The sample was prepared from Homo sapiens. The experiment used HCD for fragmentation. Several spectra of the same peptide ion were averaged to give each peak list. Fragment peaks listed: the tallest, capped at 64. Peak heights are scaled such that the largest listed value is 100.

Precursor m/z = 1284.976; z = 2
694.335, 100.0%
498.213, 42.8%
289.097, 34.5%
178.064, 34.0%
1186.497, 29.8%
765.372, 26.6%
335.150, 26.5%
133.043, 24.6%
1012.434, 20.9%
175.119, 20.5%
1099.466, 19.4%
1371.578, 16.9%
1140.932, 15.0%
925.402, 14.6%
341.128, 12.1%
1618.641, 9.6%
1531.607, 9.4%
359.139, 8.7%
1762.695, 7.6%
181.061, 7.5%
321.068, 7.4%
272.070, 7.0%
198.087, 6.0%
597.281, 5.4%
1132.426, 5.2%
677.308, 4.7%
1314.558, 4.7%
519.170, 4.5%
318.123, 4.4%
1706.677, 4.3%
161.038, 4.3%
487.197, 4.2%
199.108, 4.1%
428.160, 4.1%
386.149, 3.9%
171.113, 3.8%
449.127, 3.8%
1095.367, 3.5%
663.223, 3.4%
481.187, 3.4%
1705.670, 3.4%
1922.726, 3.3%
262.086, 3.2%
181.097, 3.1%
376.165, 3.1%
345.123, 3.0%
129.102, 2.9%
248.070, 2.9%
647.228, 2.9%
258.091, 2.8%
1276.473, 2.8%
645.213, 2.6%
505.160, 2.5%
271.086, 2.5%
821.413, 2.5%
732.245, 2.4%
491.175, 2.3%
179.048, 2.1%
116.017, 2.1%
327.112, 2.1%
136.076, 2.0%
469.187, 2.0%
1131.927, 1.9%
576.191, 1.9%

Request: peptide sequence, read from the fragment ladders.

Precursor neutral mass is 2567.937 Da (m/z 1284.976, charge state 2+).

y ions: C-terminus first, starting mass water plus a proton (19.018):
y1 175.119: +156.101 = R
y? 335.150: +160.031 = a gap that fits C + G (order open)
y? 498.213: +163.063 = Y
y? 597.281: +99.068 = V
y? 694.335: +97.054 = P
y? 765.372: +71.037 = A
y? 925.402: +160.030 = a gap that fits C + G (order open)
y? 1012.434: +87.032 = S
y? 1099.466: +87.032 = S
y? 1186.497: +87.031 = S
y? 1314.558: +128.061 = Q
y? 1371.578: +57.020 = G
y? 1531.607: +160.029 = a gap that fits C + G (order open)
y? 1618.641: +87.034 = S
y? 1705.670: +87.029 = S
y? 1762.695: +57.025 = G
y? 1922.726: +160.031 = a gap that fits C + G (order open)
Gap between the last y ion and the whole peptide (MH+): 646.22 = residues not identified by this step

The b series goes from the N-terminus, and its starting value is a proton (1.007):
b? 289.097: +288.090 = residues not identified by this step
b? 386.149: +97.052 = P
b? 487.197: +101.048 = T
b? 647.228: +160.031 = a gap that fits C + G (order open)

What the steps support is [288.090 Da]PT[160.031 Da][160.031 Da]GSS[160.029 Da]GQSSS[160.030 Da]APVY[160.031 Da]R; they leave the rest open.

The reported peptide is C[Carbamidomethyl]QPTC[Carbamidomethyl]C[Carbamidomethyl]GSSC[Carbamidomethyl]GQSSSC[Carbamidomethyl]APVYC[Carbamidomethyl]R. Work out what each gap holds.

- C[Carbamidomethyl]Q: calculated 288.089, observed 288.090
- C[Carbamidomethyl]: calculated 160.031, observed 160.031
- C[Carbamidomethyl]: calculated 160.031, observed 160.031
- C[Carbamidomethyl]: calculated 160.031, observed 160.029
- C[Carbamidomethyl]: calculated 160.031, observed 160.030
- C[Carbamidomethyl]: calculated 160.031, observed 160.031
The whole peptide comes to 2567.938 Da, against 2567.937 measured.

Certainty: confident
Peak identities: a1 = 133.04 | Imm-Y = 136.08 | int(PT-CO) = 171.11 | y1 = 175.12 | int(PT-H2O) = 181.10 | int(PT) = 199.11 | int(SC[Carbamidomethyl]) = 248.07 | int(TC[Carbamidomethyl]) = 262.09 | b2-H2O = 271.09 | b2-NH3 = 272.07 | b2 = 289.10 | y2-NH3 = 318.12 | int(C[Carbamidomethyl]C[Carbamidomethyl]) = 321.07 | y2 = 335.15 | int(PTC[Carbamidomethyl]-H2O) = 341.13 | int(PTC[Carbamidomethyl]) = 359.14 | b3 = 386.15 | b4-H2O = 469.19 | y3-NH3 = 481.19 | b4 = 487.20 | y3 = 498.21 | int(PTC[Carbamidomethyl]C[Carbamidomethyl]) = 519.17 | int(PTC[Carbamidomethyl]C[Carbamidomethyl]G) = 576.19 | y4 = 597.28 | b5 = 647.23 | int(PTC[Carbamidomethyl]C[Carbamidomethyl]GS) = 663.22 | y5-NH3 = 677.31 | y5 = 694.34 | y6 = 765.37 | y7 = 925.40 | y8 = 1012.43 | y9 = 1099.47 | y20-H2O++ = 1131.93 | y20-NH3++ = 1132.43 | y20++ = 1140.93 | y10 = 1186.50 | prec-NH3++ = 1276.47 | y11 = 1314.56 | y12 = 1371.58 | y13 = 1531.61 | y14 = 1618.64 | y15 = 1705.67 | y15 13C = 1706.68 | y16 = 1762.70 | y17 = 1922.73